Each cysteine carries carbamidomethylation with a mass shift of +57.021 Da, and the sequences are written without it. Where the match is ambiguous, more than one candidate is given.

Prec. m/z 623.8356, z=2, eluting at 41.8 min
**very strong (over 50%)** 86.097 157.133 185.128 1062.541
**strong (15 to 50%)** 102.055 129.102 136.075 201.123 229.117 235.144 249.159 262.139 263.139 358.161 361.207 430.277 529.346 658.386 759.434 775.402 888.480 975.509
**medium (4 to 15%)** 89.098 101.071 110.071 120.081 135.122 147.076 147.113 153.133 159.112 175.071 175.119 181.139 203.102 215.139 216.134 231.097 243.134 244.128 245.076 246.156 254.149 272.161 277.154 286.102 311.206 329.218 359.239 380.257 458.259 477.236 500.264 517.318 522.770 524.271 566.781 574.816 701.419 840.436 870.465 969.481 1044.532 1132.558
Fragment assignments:
175.119 → y1 +R
246.156 → y2 +A
359.239 → y3 +L
430.277 → y4 +A
529.346 → y5 +V
658.386 → y6 +E
759.434 → y7 +T
888.480 → y8 +E
975.509 → y9 +S
1062.541 → y10 +S
185.128 → b2 +AL
272.161 → b3 +S
870.465 → y8-H2O
1044.532 → y10-H2O
522.770 → y10-H2O++
254.149 → b3-H2O
157.133 → a2
147.076 → internal-SS-CO
175.071 → internal-SS
201.123 → internal-LS
203.102 → internal-ET-CO
229.117 → internal-EV
231.097 → internal-ET
86.097 → imm(L/I)
102.055 → imm(E)
Matches:
* ALSSETEVALAR (near certain, 99%)
Modified residues: none
Monoisotopic mass: 1245.6565 Da
Precursor mass error: +0.1 ppm
Share of listed intensity explained: 59%
Organism: Homo sapiens
Neutral mass: 1245.657 Da

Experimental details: Material from Homo sapiens was analysed. Fragmentation technique: HCD.